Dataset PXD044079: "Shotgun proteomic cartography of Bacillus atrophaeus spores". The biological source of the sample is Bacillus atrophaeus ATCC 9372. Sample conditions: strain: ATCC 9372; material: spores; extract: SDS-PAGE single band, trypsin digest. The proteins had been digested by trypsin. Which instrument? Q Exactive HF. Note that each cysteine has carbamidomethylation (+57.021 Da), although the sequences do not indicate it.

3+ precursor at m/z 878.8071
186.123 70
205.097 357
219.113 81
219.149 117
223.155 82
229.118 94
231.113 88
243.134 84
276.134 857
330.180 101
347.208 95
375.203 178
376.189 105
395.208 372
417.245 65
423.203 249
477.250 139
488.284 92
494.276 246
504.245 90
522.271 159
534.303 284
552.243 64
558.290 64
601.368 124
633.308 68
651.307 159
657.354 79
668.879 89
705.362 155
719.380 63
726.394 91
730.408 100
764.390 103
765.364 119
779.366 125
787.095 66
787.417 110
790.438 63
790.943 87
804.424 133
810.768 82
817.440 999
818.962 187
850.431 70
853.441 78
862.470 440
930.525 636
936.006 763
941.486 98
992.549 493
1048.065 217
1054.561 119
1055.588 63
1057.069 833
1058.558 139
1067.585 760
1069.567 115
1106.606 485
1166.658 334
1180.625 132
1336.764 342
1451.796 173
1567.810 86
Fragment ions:
ion	m/z
int(GK)	186.12
b2	205.10
int(AF)	219.11
int(VE)	229.12
int(EI)	243.13
b3	276.13
int(GAFV)	375.20
int(FVE)	376.19
a4	395.21
y3	417.25
b4	423.20
y4	488.28
a5	494.28
b5	522.27
y9 2+	534.30
y5	601.37
b6-H2O	633.31
b6	651.31
y12 2+	668.88
y13 2+	726.39
y6	730.41
b7	764.39
y21 3+	787.10
y14 2+	790.44
y14 2+ isotope	790.94
y22 3+	810.77
y7	817.44
y15 2+	818.96
y16 2+	862.47
y8	930.53
y17 2+	936.01
y18 2+	992.55
y19-H2O 2+	1048.07
y19 2+	1057.07
y9	1067.59
y20 2+	1106.61
y10	1166.66
y12	1336.76
y13	1451.80
b15	1567.81
Top candidate: FGAFVEIFSGKDGLVHISELALER
Confidence: near certain
Modifications: none; Error: +5.4 ppm; Bonds covered: 19 of 23; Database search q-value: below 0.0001; Protein match: Polyribonucleotide nucleotidyltransferase (pnp, A0ABM5LWP3); Protein positions: 636-659